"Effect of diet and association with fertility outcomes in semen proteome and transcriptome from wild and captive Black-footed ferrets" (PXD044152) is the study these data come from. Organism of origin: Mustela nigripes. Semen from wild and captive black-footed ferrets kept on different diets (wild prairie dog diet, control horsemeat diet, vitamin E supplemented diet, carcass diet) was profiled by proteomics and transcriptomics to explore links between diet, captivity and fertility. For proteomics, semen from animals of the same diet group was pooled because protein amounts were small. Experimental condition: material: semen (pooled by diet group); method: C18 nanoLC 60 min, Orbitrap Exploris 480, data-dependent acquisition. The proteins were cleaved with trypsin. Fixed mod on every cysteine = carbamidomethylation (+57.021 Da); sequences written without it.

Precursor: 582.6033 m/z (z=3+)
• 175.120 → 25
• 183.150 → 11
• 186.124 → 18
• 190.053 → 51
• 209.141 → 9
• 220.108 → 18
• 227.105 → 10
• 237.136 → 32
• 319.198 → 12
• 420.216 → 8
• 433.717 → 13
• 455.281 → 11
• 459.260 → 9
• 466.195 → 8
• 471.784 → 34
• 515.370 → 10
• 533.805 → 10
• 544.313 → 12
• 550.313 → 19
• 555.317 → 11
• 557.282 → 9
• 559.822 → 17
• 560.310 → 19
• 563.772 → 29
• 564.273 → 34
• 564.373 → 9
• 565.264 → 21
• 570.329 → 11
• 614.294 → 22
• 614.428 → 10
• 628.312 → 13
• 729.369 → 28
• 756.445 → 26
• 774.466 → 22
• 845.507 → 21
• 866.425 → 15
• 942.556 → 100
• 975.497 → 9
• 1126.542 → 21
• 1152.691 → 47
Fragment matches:
- y1, 175.12
- y4, 420.22
- y5, 557.28
- y6, 628.31
- y7, 729.37
- y8, 866.43
- y8^2+, 433.72
- y10, 1126.54
- y10^2+, 563.77
- y11^2+, 614.29
- b1, 190.05
- y10^2+ isotope, 564.27
Assignment: [Acetyl]-M[Oxidation]ESLTPYHTAHSASR 99%
Error: +2.4 ppm; Share of listed intensity explained: 33%; Cleavages seen: 9 of 14; Precursor neutral mass: 1744.788 Da; Order not shown by the fragments: E2-L4, P6-Y7, S12-S14
Another precursor seems to contribute: VHSSGKPIPACVVLKR (3+, m/z 583.34): b2 237.14, y4 515.37, y6 774.47, y7 845.51, y8 942.56, y10 1152.69